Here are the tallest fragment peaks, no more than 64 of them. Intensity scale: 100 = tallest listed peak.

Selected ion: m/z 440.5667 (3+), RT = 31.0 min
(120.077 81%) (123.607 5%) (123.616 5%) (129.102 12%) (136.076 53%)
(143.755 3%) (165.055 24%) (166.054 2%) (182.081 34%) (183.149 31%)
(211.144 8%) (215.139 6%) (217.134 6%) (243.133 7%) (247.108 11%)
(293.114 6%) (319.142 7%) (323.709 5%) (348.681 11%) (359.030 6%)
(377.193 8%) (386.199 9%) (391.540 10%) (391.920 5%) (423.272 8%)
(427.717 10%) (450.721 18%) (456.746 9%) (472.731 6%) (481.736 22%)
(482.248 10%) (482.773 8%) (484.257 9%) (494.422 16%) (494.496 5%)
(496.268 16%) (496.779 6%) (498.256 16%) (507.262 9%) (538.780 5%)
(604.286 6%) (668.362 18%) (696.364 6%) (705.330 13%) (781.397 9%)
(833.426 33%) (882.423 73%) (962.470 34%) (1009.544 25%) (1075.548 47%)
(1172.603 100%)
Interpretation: FPIEKTREHY
Probability correct: 0.99
Lower-ranked matches: none close
PTMs: none
Molecular formula: C61H90N16O17
Mass error: +8.5 ppm
Matched intensity: 47%
Cleavages seen: 8 of 9
Protein match: RNA polymerase II subunit A C-terminal domain phosphatase (CTDP1, Q9Y5B0)
Species: Homo sapiens
Measured neutral mass: 1318.678 Da
Fragment ions:
182.081 → y1
319.142 → y2
604.286 → y4
705.330 → y5
833.426 → y6
962.470 → y7
481.736 → y7^2+
1075.548 → y8
1172.603 → y9
391.540 → y9^3+
472.731 → y7-H2O^2+
217.134 → a2
183.149 → int(PI-CO)
211.144 → int(PI)
215.139 → int(IE-CO)
243.133 → int(IE)
136.076 → immonium Y

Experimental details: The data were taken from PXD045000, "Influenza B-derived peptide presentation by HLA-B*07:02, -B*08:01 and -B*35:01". Sample organism: Homo sapiens. The sample: strain: C1R.B*35:01; material: B-lymphoblastoid cells; genotype: transfected with HLA-B*35:01; treatment: uninfected; extract: HLA class I peptides immunopurified with W6/32 antibody; fraction: pool 3. Protease treatment was omitted before the peptides were measured. Data acquired on Q Exactive.